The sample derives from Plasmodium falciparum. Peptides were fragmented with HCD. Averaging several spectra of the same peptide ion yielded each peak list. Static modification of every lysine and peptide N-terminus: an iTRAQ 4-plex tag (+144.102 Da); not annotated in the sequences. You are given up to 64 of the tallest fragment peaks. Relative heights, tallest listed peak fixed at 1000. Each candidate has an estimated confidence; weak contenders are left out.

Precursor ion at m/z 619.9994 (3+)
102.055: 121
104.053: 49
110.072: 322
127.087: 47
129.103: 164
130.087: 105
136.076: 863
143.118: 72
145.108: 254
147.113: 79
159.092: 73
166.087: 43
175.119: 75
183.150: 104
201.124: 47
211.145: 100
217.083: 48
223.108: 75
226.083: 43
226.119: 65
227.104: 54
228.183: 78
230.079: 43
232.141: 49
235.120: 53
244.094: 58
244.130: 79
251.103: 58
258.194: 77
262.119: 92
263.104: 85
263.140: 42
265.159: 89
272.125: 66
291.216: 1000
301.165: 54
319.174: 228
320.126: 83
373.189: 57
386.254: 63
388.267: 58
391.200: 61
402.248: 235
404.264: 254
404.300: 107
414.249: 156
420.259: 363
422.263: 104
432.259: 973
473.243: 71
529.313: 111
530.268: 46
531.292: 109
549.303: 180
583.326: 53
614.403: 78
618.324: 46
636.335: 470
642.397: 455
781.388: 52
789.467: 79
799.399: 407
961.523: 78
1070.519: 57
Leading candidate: SSIPLFNGVYSEEK
Probability correct: 0.99
Chemical formula: C79[13C]6H132N18[15N]2O26; Calculated monoisotopic mass: 1856.9764 Da; Matched intensity: 73%; Backbone bonds with an ion: 11 of 13; Residues the ladder does not order: N7-V9
Fragment assignments:
| m/z | ion |
|---|---|
| 291.216 | y_1 |
| 420.259 | y_2 |
| 549.303 | y_3 |
| 636.335 | y_4 |
| 799.399 | y_5 |
| 232.141 | b_1 |
| 319.174 | b_2 |
| 432.259 | b_3 |
| 529.313 | b_4 |
| 642.397 | b_5 |
| 789.467 | b_6 |
| 402.248 | y_2-H2O |
| 531.292 | y_3-H2O |
| 618.324 | y_4-H2O |
| 781.388 | y_5-H2O |
| 391.200 | y_5-H2O(2+) |
| 301.165 | b_2-H2O |
| 414.249 | b_3-H2O |
| 404.264 | a_3 |
| 614.403 | a_5 |
| 183.150 | int IP-CO |
| 201.124 | int SI |
| 211.145 | int IP |
| 217.083 | int SE |
| 223.108 | int YS-CO |
| 251.103 | int YS |
| 262.119 | int FN |
| 263.140 | int VY |
| 102.055 | immonium E |
| 136.076 | immonium Y |
| 145.108 | tag ion |